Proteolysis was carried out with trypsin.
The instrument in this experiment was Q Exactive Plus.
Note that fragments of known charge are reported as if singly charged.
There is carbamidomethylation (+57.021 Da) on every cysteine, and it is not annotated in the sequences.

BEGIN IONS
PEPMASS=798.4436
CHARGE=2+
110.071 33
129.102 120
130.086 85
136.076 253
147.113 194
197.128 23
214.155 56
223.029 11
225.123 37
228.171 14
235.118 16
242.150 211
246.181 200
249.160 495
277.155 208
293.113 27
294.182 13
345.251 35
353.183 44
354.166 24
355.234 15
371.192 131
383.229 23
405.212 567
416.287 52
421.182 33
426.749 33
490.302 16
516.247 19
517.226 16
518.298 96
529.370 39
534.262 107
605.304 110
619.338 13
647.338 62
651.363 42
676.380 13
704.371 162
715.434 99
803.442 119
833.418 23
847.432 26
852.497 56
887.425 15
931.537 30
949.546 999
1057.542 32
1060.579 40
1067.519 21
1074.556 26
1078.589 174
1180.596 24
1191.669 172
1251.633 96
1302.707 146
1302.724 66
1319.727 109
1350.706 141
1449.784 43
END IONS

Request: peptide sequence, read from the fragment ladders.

Since the precursor at m/z 798.4436 has charge 2+, its neutral mass is 1594.873 Da.

y ions: C-terminus first, starting mass water plus a proton (19.018):
y1 147.113: +128.095 = K
y2 246.181: +99.068 = V
y3 345.251: +99.070 = V
y4 416.287: +71.036 = A
y5 529.370: +113.083 = L/I
y 715.434: +186.064 = tentatively W, or A + D, or E + G, order unknown
y 852.497: +137.063 = H
y 949.546: +97.049 = P
y 1078.589: +129.043 = E
y 1191.669: +113.080 = L/I
y 1319.727: +128.058 = Q
Step from the final y ion to the whole peptide (MH+): 276.15 = tentatively L/I + Y, order unknown

Start at 1.007 (a proton) and follow the b series from the N-terminus:
b2 277.155: +276.148 = tentatively L/I + Y, order unknown
b3 405.212: +128.057 = Q
b4 518.298: +113.086 = L/I
b5 647.338: +129.040 = E
b 1067.519: +420.181 = an unread stretch
b 1180.596: +113.077 = L/I
b 1251.633: +71.037 = A
b 1350.706: +99.073 = V
b 1449.784: +99.078 = V
From the final b ion to the full peptide (MH+, water subtracted): 128.09 = K

That gives (276.148 Da)QLEPH(186.064 Da)LAVVK; these steps do not settle the rest. L is written for L/I.

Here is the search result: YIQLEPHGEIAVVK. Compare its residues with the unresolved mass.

276.148: YI, 276.147 by calculation
186.064: GE, 186.064 by calculation
Whole peptide: calculated 1594.872 Da, measured 1594.873.

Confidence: 0.99
Matched peaks:
- 110.071: imm. H
- 129.102: y1-H2O
- 130.086: y1-NH3
- 136.076: imm. Y
- 147.113: y1
- 214.155: internal-IQ-CO
- 228.171: y2-H2O
- 235.118: internal-PH
- 242.150: internal-IQ
- 246.181: y2
- 249.160: a2
- 277.155: b2
- 345.251: y3
- 353.183: internal-QLE-H2O
- 355.234: internal-IQL
- 371.192: internal-QLE
- 405.212: b3
- 416.287: y4
- 421.182: internal-EPHG
- 426.749: y8²⁺
- 490.302: a4
- 518.298: b4
- 529.370: y5
- 534.262: b9²⁺
- 605.304: internal-PHGEIA
- 647.338: b5
- 651.363: y12-H2O²⁺
- 715.434: y7
- 852.497: y8
- 931.537: y9-H2O
- 949.546: y9
- 1060.579: y10-H2O
- 1067.519: b9
- 1078.589: y10
- 1180.596: b10
- 1191.669: y11
- 1251.633: b11
- 1302.707: y12-NH3
- 1319.727: y12
- 1350.706: b12
- 1449.784: b13